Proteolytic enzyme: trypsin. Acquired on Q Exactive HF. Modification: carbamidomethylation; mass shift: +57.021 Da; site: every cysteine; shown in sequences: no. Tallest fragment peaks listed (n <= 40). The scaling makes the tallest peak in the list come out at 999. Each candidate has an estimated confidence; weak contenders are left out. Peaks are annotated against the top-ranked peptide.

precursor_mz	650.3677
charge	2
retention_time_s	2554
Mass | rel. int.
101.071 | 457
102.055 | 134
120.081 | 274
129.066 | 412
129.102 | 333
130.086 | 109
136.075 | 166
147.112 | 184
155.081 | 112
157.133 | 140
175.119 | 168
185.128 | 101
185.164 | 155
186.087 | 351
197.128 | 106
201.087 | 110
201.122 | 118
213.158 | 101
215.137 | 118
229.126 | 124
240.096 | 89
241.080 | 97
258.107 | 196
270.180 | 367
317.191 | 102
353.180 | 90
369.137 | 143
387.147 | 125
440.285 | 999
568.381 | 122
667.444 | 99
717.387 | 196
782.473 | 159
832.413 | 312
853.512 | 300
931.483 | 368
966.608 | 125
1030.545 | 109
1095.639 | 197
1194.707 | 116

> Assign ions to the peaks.
y1 175.119, y3 317.191, y7 717.387, y8 832.413, y9 931.483, y10 1030.545, b3 270.180, y2-NH3 229.126, a2 129.102, internal-DAA 258.107

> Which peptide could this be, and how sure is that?
VGLVVDATLDAAR [very strong]